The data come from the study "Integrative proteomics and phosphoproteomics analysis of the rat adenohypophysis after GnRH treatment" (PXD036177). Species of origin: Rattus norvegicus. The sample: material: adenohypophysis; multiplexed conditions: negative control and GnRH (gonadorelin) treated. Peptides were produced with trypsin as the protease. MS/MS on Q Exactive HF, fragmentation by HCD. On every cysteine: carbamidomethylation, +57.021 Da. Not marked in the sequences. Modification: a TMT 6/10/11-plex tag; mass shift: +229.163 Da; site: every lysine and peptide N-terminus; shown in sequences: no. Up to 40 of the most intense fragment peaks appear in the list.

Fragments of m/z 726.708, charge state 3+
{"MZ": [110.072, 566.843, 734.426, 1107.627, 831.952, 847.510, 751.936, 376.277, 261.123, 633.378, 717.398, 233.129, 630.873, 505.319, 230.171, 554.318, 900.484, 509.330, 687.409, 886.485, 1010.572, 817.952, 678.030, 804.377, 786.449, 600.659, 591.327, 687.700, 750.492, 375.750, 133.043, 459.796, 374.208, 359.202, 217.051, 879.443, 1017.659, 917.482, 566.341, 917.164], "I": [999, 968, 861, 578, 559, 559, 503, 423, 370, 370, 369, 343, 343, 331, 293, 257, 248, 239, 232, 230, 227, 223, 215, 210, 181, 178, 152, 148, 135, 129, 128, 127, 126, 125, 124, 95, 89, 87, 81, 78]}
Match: AIN[Deamidated]DCPTSSLATPEDK (prob. 45%)
Peak assignments:
y1	376.277
y4	717.398
y4^2+	359.202
b5	804.377
immonium C(cam)	133.043
whole tag	230.171